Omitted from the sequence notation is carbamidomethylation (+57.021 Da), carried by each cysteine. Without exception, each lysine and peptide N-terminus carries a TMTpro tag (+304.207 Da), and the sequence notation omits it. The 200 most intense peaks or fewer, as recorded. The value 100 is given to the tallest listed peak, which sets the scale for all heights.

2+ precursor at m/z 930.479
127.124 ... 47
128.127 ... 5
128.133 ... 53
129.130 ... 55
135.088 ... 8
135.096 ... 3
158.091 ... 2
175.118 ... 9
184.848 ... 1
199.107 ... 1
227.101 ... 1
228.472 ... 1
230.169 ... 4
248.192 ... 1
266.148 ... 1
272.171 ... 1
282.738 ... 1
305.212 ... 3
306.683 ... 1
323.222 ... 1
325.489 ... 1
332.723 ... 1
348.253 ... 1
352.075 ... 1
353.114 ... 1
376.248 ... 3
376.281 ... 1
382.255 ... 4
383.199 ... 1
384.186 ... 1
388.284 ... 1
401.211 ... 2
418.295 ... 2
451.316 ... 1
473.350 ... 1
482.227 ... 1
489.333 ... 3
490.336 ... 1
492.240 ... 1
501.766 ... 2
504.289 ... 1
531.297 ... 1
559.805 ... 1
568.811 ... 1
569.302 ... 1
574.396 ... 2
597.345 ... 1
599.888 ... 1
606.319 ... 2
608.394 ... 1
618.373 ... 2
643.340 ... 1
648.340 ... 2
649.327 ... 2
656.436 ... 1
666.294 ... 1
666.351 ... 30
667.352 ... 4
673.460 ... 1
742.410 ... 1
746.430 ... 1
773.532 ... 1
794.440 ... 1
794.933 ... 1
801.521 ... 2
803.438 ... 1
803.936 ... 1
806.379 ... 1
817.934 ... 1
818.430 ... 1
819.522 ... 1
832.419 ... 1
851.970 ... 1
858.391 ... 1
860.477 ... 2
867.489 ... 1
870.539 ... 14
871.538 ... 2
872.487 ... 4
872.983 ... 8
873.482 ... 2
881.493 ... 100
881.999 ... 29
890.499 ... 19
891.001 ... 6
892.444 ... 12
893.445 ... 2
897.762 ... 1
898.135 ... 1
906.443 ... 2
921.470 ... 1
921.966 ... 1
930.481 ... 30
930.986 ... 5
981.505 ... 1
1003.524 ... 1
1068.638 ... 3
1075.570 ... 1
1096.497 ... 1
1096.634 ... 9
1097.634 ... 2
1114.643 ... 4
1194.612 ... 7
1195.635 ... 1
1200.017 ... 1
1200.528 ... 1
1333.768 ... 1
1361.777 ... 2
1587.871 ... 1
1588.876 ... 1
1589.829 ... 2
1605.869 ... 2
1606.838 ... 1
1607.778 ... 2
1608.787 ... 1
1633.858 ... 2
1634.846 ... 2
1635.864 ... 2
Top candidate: LRVQS[Phospho]PEPPAPER (confident)
Elemental formula: C72[13C]7H132N21[15N]2O26P
Matched intensity: 76%
Cleavages seen: 9 of 12
Protein: Protein scribble homolog (SCRIB, Q14160)
Position in protein: 1471-1483
Organism: Homo sapiens
Neutral mass: 1858.943 Da
Order not shown by the fragments: P6-E7, P9-A10, P11-E12
Fragment assignments:
127.124,tag reporter
128.127,tag reporter
128.133,tag reporter
129.130,tag reporter
158.091,y1-NH3
175.118,y1
199.107,internal PE-CO
227.101,internal PE
266.148,internal PPA
305.212,tag ion
383.199,y3-H2O
384.186,y3-NH3
401.211,y3
418.295,b1
492.240,internal PEPPA
569.302,y5
574.396,b2
597.345,b8-H3PO4^2+
648.340,y6-H2O
649.327,y6-NH3
656.436,b3-NH3
666.351,y6
667.352,y6 M+1
673.460,b3
794.440,b12-H3PO4^2+
801.521,b4
870.539,b5-H3PO4
871.538,b5-H3PO4 M+1
881.493,precursor-H3PO4^2+
881.999,precursor-H3PO4^2+ M+1
892.444,y8
893.445,y8 M+1
921.470,precursor-H2O^2+
921.966,precursor-NH3^2+
930.481,precursor^2+
930.986,precursor^2+ M+1
1096.634,b7-H3PO4
1097.634,b7-H3PO4 M+1
1194.612,b7
1361.777,b10-H3PO4
1587.871,b12-H3PO4
1588.876,b12-H3PO4 M+1

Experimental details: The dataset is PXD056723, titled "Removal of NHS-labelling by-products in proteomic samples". Organisms in this study: Homo sapiens and Bos taurus. Sample details: strain: Expi293; material: cell line tryptic peptides; treatment: pooled quench conditions; extract: phosphopeptide enriched (Zr IMAC); pooled channels: Tris, hydroxylamine, methylamine quench. Protein cleavage by trypsin. MS instrument: Orbitrap Ascend | fragmentation: HCD.